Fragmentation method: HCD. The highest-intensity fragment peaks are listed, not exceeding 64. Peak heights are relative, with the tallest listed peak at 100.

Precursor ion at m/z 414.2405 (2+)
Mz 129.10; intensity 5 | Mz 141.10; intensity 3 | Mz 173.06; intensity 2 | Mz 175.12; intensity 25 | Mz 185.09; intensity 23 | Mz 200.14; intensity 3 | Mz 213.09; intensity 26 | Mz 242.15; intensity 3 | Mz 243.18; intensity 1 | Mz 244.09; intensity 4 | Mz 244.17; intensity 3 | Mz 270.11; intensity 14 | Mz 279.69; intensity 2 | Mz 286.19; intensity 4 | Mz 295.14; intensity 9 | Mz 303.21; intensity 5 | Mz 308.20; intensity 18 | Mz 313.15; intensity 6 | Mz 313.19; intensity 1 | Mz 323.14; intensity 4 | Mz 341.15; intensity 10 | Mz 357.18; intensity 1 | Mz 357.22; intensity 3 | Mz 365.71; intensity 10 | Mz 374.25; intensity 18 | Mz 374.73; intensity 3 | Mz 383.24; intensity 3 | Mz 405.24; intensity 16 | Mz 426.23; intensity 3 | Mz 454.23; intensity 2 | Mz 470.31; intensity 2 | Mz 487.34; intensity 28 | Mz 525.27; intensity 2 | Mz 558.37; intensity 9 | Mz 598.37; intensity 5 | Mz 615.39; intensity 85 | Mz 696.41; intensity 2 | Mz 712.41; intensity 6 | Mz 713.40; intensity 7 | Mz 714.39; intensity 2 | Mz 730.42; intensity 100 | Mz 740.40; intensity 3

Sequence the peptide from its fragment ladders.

The uncharged mass of the precursor at m/z 414.2405 (2+) is 826.466 Da.

From a start of water plus a proton (19.018), the y ions read from the C-terminal end:
y1 175.12: +156.10 = R
y2 303.21: +128.09 = K
y3 374.25: +71.04 = A
y4 487.34: +113.09 = L/I
y5 558.37: +71.03 = A
y6 615.39: +57.02 = G
y7 730.42: +115.03 = D
From the last y ion to the intact peptide (MH+): 97.05 = P

b-ion series, N-terminus onward, starting at 1.007 (a proton):
b2 213.09: +212.08 = a mass that would fit D + P
b3 270.11: +57.02 = G
b4 341.15: +71.04 = A
b5 454.23: +113.08 = L/I
b6 525.27: +71.04 = A
Gap from the last b ion to MH+ - H2O: 284.19 = a mass that would fit K + R

The matched peptide reads PDGALAKR and has a calculated mass of 826.466 Da. Telling L from I takes more than these masses.

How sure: 0.99
Assigned peaks: 173.06: internal-DG; 175.12: y1; 185.09: a2; 200.14: internal-AK; 213.09: b2; 242.15: internal-GAL; 244.09: internal-DGA; 244.17: y4^2; 270.11: b3; 279.69: y5^2; 286.19: y2-NH3; 303.21: y2; 308.20: y6^2; 313.15: a4; 313.19: internal-GALA; 323.14: b4-H2O; 341.15: b4; 357.18: internal-DGAL; 357.22: y3-NH3; 365.71: y7^2; 374.25: y3; 405.24: precursor-H2O^2; 426.23: a5; 454.23: b5; 470.31: y4-NH3; 487.34: y4; 525.27: b6; 558.37: y5; 598.37: y6-NH3; 615.39: y6; 712.41: y7-H2O; 730.42: y7